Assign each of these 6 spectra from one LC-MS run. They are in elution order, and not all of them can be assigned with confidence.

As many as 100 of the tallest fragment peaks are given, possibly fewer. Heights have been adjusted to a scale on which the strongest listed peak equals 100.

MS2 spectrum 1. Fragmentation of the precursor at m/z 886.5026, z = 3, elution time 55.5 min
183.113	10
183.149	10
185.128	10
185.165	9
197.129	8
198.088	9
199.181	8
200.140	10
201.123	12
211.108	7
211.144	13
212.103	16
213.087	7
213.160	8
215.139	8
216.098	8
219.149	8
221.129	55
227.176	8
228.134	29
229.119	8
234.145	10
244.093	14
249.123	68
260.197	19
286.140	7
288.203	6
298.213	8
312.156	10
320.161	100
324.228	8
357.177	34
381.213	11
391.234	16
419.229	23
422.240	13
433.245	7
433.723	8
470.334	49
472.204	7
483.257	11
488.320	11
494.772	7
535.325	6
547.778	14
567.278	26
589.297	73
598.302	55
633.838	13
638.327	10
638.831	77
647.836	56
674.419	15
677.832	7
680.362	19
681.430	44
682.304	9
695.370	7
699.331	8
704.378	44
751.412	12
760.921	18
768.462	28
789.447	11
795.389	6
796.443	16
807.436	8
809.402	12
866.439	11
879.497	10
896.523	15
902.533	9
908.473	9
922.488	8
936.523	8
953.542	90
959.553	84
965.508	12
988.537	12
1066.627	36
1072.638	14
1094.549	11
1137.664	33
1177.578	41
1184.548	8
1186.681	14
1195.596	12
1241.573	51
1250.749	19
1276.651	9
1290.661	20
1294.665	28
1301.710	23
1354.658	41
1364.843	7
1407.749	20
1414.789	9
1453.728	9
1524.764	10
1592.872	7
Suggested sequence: unidentified
Observed mass: 2656.486 Da

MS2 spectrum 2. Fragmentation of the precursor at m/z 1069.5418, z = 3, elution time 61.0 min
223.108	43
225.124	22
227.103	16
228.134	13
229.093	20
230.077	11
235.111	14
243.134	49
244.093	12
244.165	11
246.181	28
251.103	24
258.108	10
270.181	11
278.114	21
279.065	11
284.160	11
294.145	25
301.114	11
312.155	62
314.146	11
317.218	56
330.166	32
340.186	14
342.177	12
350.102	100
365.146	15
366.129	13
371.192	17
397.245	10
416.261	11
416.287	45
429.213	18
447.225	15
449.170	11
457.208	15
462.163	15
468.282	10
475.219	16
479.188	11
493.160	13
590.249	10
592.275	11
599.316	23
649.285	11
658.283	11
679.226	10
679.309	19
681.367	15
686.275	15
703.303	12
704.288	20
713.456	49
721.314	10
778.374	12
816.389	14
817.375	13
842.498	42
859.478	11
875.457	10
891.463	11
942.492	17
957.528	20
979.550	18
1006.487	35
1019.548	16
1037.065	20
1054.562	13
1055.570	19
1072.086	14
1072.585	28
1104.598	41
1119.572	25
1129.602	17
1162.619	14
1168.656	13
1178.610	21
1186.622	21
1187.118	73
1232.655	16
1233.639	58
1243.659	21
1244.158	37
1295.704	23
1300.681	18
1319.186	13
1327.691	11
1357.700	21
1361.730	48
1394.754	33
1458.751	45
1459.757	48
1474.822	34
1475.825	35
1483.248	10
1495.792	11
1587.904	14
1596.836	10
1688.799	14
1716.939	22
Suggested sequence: ELSYNNINDAN[Deamidated]GAIEIIKEFDEPTVVAVK [95%]
Formula: C142H224N34O50
Calculated mass: 3205.6031 Da
Source protein: Bifunctional purine biosynthesis protein PurH (purH, A3DEU9)
Observed mass: 3205.604 Da
Peak assignments:
m/z 223.108: int. SY-CO
m/z 225.124: b2-H2O
m/z 227.103: int. EP
m/z 228.134: int. NI
m/z 229.093: int. NN
m/z 230.077: int. ND
m/z 243.134: b2
m/z 244.093: int. AN[Deamidated]G
m/z 246.181: y2
m/z 251.103: int. SY
m/z 270.181: int. VVA
m/z 278.114: int. YN
m/z 301.114: int. NDA
m/z 312.155: b3-H2O
m/z 317.218: y3
m/z 330.166: b3
m/z 342.177: int. NNI
m/z 365.146: int. SYN
m/z 371.192: int. GAIE
m/z 397.245: int. PTVV
m/z 416.287: y4
m/z 457.208: int. NIND
m/z 468.282: int. PTVVA
m/z 475.219: b4-H2O
m/z 479.188: int. SYNN
m/z 590.249: b5-NH3
m/z 681.367: y12^2+
m/z 703.303: b6-H2O
m/z 704.288: b6-NH3
m/z 713.456: y7
m/z 721.314: b6
m/z 816.389: b7-H2O
m/z 817.375: b7-NH3
m/z 842.498: y8
m/z 957.528: y9
m/z 979.550: y18^2+
m/z 1037.065: y19^2+
m/z 1072.585: y20^2+
m/z 1104.598: y10
m/z 1178.610: y22-NH3^2+
m/z 1187.118: y22^2+
m/z 1233.639: y11
m/z 1243.659: y23^2+
m/z 1244.158: y23^2+ 13C
m/z 1300.681: y24^2+
m/z 1357.700: y25^2+
m/z 1361.730: y12
m/z 1474.822: y13
m/z 1475.825: y13 13C
m/z 1587.904: y14
m/z 1716.939: y15

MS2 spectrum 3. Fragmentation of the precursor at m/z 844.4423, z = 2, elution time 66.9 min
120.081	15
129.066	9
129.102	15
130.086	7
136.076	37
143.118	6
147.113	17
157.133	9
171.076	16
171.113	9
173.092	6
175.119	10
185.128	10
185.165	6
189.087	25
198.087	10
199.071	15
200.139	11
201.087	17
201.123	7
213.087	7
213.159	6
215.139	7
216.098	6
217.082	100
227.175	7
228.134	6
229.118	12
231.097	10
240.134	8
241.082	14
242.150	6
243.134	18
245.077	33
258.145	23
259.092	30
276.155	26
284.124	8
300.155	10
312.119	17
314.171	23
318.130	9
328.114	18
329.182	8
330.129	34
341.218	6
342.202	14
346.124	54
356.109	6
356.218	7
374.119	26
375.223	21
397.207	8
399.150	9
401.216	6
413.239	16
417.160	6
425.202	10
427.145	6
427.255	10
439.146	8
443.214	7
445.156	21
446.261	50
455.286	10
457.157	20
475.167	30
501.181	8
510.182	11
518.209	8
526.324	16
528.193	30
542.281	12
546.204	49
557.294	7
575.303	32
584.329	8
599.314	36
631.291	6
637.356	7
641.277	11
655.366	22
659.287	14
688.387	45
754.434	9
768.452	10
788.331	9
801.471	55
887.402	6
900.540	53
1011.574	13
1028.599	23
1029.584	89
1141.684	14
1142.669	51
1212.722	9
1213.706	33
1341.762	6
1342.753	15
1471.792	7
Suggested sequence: TDEEAIQ[Deamidated]VILEAVEK [90%] or TDEEAIQVILEAVEK as its M+1 isotope [10%]
The 1 Da shift has two readings: isotope or deamidation.
Formula: C73H122N16O29
Calculated mass: 1686.8564 Da
Source protein: Enolase (eno, A3DBQ5)
Observed mass: 1686.870 Da
Peak assignments (best match):
m/z 129.102: y1-H2O
m/z 130.086: y1-NH3
m/z 143.118: int. AV-CO
m/z 147.113: y1
m/z 157.133: int. AI-CO
m/z 171.113: int. AV
m/z 173.092: int. EA-CO
m/z 185.128: int. AI
m/z 185.165: int. VI-CO
m/z 189.087: a2
m/z 199.071: b2-H2O
m/z 201.087: int. EA
m/z 201.123: int. Q[Deamidated]V-CO
m/z 213.159: int. VI
m/z 215.139: int. IQ[Deamidated]-CO
m/z 217.082: b2
m/z 227.175: int. IL
m/z 229.118: int. Q[Deamidated]V
m/z 231.097: int. EE-CO
m/z 241.082: int. EE-H2O
m/z 243.134: int. IQ[Deamidated]
m/z 245.077: int. DE
m/z 258.145: y2-H2O
m/z 259.092: int. EE
m/z 276.155: y2
m/z 300.155: int. EAV
m/z 312.119: int. EEA-H2O
m/z 314.171: int. EAI
m/z 318.130: a3
m/z 328.114: b3-H2O
m/z 330.129: int. EEA
m/z 342.202: int. IQ[Deamidated]V
m/z 346.124: b3
m/z 356.109: int. DEE-H2O
m/z 356.218: int. ILE
m/z 374.119: int. DEE
m/z 375.223: y3
m/z 413.239: int. AIQ[Deamidated]V
m/z 427.255: int. ILEA
m/z 443.214: int. EEAI
m/z 445.156: int. DEEA
m/z 446.261: y4
m/z 455.286: int. IQ[Deamidated]VI
m/z 457.157: b4-H2O
m/z 475.167: b4
m/z 518.209: a5
m/z 528.193: b5-H2O
m/z 546.204: b5
m/z 557.294: y5-H2O
m/z 575.303: y5
m/z 631.291: a6
m/z 641.277: b6-H2O
m/z 659.287: b6
m/z 688.387: y6
m/z 788.331: b7
m/z 801.471: y7
m/z 887.402: b8
m/z 900.540: y8
m/z 1011.574: y9-H2O
m/z 1029.584: y9
m/z 1142.669: y10
m/z 1213.706: y11
m/z 1342.753: y12
m/z 1471.792: y13

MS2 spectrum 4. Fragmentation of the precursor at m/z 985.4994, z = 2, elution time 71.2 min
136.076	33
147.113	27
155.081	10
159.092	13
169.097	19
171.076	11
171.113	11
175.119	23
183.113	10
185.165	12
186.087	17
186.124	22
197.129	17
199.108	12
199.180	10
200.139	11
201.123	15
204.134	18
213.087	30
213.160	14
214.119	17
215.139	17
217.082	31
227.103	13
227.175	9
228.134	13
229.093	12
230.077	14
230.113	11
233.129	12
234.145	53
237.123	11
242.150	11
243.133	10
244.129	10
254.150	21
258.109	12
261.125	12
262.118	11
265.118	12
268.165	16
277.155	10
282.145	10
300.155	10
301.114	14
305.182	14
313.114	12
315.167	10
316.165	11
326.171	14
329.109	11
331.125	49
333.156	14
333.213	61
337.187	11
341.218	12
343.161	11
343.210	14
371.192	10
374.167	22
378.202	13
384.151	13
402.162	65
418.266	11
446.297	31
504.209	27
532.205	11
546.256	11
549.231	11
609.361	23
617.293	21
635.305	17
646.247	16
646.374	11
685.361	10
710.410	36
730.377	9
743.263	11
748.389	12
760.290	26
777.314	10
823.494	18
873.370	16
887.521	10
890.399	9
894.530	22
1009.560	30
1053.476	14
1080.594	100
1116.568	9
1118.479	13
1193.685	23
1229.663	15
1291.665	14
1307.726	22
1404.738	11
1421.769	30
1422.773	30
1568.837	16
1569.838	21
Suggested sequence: TDNAFNNIAN[Deamidated]AITYIVSK [99%]
Formula: C87H136N22O30
Calculated mass: 1968.9793 Da
Source protein: Methyl-accepting chemotaxis sensory transducer (Cthe_3156, A3DK72)
Observed mass: 1968.984 Da
Peak assignments:
m/z 136.076: Imm-Y
m/z 147.113: y1
m/z 185.165: int. IV-CO
m/z 186.087: int. NA
m/z 197.129: int. IT-H2O
m/z 200.139: int. NI-CO
m/z 213.160: int. IV
m/z 215.139: int. IT
m/z 217.082: b2
m/z 228.134: int. NI
m/z 229.093: int. NN
m/z 230.077: int. DN
m/z 234.145: y2
m/z 237.123: int. TY-CO
m/z 258.109: int. AN[Deamidated]A
m/z 262.118: int. FN
m/z 265.118: int. TY
m/z 277.155: int. YI
m/z 300.155: int. IAN[Deamidated]
m/z 301.114: int. DNA
m/z 313.114: b3-H2O
m/z 331.125: b3
m/z 333.156: int. NAF
m/z 333.213: y3
m/z 371.192: int. IAN[Deamidated]A
m/z 374.167: a4
m/z 378.202: int. ITY
m/z 384.151: b4-H2O
m/z 402.162: b4
m/z 446.297: y4
m/z 532.205: b5-NH3
m/z 549.231: b5
m/z 609.361: y5
m/z 646.247: b6-NH3
m/z 710.410: y6
m/z 760.290: b7-NH3
m/z 777.314: b7
m/z 823.494: y7
m/z 873.370: b8-NH3
m/z 890.399: b8
m/z 894.530: y8
m/z 1009.560: y9
m/z 1080.594: y10
m/z 1193.685: y11
m/z 1307.726: y12
m/z 1404.738: y13-NH3
m/z 1421.769: y13
m/z 1422.773: y13 13C
m/z 1568.837: y14
m/z 1569.838: y14 13C

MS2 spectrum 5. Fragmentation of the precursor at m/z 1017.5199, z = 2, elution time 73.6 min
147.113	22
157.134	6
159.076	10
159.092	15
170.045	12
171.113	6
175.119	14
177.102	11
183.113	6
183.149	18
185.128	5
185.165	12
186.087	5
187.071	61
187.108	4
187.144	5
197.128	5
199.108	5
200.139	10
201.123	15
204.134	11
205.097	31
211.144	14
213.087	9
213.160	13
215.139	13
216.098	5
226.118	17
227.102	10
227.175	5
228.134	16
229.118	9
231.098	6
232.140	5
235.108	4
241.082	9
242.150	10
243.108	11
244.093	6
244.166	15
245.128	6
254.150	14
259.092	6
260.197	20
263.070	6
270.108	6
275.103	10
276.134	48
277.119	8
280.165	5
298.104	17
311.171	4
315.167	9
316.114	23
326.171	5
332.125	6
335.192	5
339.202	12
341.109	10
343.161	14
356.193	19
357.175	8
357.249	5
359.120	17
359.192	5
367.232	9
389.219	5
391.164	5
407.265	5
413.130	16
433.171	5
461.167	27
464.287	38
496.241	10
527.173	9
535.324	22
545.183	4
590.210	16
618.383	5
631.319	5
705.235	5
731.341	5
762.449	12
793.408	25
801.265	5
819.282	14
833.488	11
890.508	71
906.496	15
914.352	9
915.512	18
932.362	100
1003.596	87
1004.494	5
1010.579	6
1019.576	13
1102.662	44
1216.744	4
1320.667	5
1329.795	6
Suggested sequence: EYGQ[Ammonia-loss]EDNLVLGANIAGFLK [70%]
Observed mass: 2033.025 Da
Peak assignments:
m/z 147.113: y1
m/z 242.150: int. LGA
m/z 243.108: int. GAN
m/z 260.197: y2
m/z 275.103: b2-H2O
m/z 276.134: int. AGF
m/z 298.104: int. GQ[Ammonia-loss]E
m/z 332.125: b3-H2O
m/z 341.109: int. EDN-H2O
m/z 343.161: int. DNL
m/z 356.193: int. LGAN
m/z 359.120: int. EDN
m/z 389.219: int. IAGF
m/z 407.265: y3
m/z 413.130: int. GQ[Ammonia-loss]ED
m/z 433.171: a4
m/z 461.167: b4
m/z 464.287: y4
m/z 535.324: y5
m/z 590.210: b5
m/z 705.235: b6
m/z 762.449: y7
m/z 801.265: b7-H2O
m/z 819.282: b7
m/z 833.488: y8
m/z 890.508: y9
m/z 914.352: b8-H2O
m/z 932.362: b8
m/z 1003.596: y10
m/z 1102.662: y11
m/z 1329.795: y13

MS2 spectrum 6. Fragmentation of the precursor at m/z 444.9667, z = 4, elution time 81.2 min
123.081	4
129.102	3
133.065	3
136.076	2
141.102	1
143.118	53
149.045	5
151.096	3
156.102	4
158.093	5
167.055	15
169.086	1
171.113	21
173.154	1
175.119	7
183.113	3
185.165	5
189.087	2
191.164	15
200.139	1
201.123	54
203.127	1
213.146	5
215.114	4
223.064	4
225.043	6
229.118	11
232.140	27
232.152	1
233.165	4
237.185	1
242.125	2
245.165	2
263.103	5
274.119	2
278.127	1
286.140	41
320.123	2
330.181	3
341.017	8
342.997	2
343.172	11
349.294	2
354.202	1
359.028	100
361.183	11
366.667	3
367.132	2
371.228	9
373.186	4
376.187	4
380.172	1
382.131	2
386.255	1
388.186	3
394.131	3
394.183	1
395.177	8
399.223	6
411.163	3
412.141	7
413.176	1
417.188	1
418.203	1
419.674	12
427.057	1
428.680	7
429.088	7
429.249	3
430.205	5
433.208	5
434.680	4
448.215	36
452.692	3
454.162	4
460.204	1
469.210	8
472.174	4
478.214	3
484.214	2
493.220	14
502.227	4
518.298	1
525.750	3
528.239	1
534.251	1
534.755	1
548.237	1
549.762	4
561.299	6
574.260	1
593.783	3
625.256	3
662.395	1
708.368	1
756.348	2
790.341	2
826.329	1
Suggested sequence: no reliable match
Observed mass: 1775.838 Da

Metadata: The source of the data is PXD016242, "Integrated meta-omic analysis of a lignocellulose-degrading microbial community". Peptides were produced with trypsin as the protease. Note that the data were acquired on Q Exactive with HCD fragmentation.